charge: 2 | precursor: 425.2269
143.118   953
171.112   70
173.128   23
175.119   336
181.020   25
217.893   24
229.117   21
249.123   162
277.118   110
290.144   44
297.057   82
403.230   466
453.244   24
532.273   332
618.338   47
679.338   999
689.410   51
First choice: GIFELDR
Reliability: very high
Modified residues: none | Molecular formula: C38H60N10O12 | Intensity explained: 93% | Bond coverage: 5 of 6 | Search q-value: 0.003 | Source protein: Fatty acid synthase (fasn-1, P91871) | Order not shown by the fragments: G1-I2
Interpreted peaks:
y1+	175.119
y2+	290.144
y3+	403.230
y4+	532.273
y5+	679.338
b2+	171.112
a2+	143.118
internal LD	229.117
internal FE-CO	249.123
internal FE	277.118

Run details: This one is from Caenorhabditis elegans. Sample details: material: whole worm lysate, RNA bait pulldown; time: gravid adult; medium: NGM plates with E. coli HB101. Protein cleavage by trypsin. Data acquired on Q Exactive. The software merged each recognised isotope cluster into one peak at charge 1.